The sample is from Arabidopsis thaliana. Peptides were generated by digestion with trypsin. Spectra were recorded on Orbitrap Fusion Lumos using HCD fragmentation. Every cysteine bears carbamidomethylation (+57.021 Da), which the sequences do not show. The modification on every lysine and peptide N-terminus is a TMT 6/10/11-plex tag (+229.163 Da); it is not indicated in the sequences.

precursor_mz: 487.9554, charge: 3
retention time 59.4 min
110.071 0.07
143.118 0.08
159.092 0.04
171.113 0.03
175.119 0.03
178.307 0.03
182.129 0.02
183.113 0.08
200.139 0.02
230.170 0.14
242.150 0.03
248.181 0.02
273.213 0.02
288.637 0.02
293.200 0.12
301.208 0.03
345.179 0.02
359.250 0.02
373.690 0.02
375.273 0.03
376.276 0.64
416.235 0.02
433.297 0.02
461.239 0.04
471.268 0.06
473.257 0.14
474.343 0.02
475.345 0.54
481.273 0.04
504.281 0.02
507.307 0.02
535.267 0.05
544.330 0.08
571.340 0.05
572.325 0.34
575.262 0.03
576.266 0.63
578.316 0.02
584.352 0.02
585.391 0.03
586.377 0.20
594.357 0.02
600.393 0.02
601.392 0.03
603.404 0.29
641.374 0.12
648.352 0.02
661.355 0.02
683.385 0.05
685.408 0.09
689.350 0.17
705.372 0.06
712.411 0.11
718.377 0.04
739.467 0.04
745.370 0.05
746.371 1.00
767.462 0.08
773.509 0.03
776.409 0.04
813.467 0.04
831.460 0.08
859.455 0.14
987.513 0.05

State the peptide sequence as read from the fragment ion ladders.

Precursor: m/z 487.9554; charge: 3+; neutral mass: 1460.844 Da.

Start at 19.018 (water plus a proton) and follow the y series from the C-terminus:
y1 376.276: +357.258 = K(+229.16)
y2 475.345: +99.069 = V
y3 603.404: +128.059 = Q
y5 773.509: +170.105 = tentatively A + V, or G + L/I, order unknown
From the final y ion to the full peptide (MH+): 688.34 = residues not identified by this step

b series read N-terminus first; origin at a proton (1.007):
b1 301.208: +300.201 = A with the terminal +229.16
b2 461.239: +160.031 = C(+57.02)
b3 576.266: +115.027 = D
b4 689.350: +113.084 = L/I
b5 746.371: +57.021 = G
b6 859.455: +113.084 = L/I
b7 987.513: +128.058 = Q
Remaining mass between the last b ion and MH+ - H2O: 456.33 = tentatively K(+229.16) + V, order unknown

The peptide in the match is ACDLGLQVK, at 1460.843 Da by calculation. The mass differences alone cannot distinguish L from I.

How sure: secure, 99%
Ion assignments:
int(LG-CO)	143.118
int(LG)	171.113
tag ion	230.170
int(LQ)	242.150
a1	273.213
b1	301.208
y1-NH3	359.250
y1	376.276
b2	461.239
y2	475.345
y8-H2O^2	572.325
b3	576.266
y3-H2O	585.391
y3-NH3	586.377
y3	603.404
a4	661.355
b4	689.350
a5	718.377
b5	746.371
y5	773.509
a6	831.460
b6	859.455
b7	987.513